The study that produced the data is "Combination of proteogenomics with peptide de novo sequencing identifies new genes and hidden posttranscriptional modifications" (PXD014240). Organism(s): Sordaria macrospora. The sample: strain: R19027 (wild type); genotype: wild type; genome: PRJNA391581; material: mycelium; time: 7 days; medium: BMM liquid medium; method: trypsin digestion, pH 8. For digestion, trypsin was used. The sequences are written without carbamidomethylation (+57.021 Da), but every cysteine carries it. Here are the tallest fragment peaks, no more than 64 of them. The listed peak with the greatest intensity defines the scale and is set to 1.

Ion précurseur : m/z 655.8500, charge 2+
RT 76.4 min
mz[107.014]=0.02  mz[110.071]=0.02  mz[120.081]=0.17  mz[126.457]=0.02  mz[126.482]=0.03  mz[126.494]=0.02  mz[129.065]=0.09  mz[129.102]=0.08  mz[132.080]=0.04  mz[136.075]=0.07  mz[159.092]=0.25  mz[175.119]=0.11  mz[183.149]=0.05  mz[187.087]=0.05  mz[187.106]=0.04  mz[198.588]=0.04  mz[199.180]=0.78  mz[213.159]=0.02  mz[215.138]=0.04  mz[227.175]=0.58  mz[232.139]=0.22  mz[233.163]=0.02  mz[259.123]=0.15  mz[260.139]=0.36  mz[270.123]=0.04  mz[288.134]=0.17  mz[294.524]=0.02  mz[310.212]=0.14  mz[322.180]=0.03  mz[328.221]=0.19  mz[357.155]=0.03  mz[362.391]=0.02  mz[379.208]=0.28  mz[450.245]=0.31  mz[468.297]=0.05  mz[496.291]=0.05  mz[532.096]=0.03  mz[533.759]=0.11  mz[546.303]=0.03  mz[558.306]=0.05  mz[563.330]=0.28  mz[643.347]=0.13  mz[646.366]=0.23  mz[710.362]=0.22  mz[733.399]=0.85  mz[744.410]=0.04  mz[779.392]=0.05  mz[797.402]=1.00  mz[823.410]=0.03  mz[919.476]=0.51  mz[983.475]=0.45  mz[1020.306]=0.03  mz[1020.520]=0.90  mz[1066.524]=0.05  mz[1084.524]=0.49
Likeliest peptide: LLTWSM(ox)LAFGR
Confidence: 0.99
Lower-ranked matches: none
Modifications: oxidation on M6
Chemical formula: C61H95N15O15S
Theoretical neutral mass: 1309.6853 Da
Bond coverage: 9 of 10
Source protein: Uncharacterized protein (SMACR_03183, A0A8S8ZYU0)
Organism: Sordaria macrospora
Order not shown by the fragments: none
Peaks accounted for: 797.40 y7 | 1020.52 y9-64 | 733.40 y7-64 | 199.18 a2 | 227.18 b2 | 919.48 y8-64 | 1084.52 y9 | 983.48 y8 | 260.14 int(TW-28) | 450.25 y4 | 379.21 y3 | 563.33 y5 | 159.09 immonium W | 646.37 y6-64 | 710.36 y6 | 232.14 y2 | 328.22 b3 | 288.13 int(TW) | 120.08 immonium F | 310.21 b3-18 | 533.76 y9-18(2+) | 175.12 y1 | 1066.52 y9-18 | 779.39 y7-18 | 496.29 b4-18 | 215.14 int(LT) | 270.12 int(TW-18) | 546.30 y5-17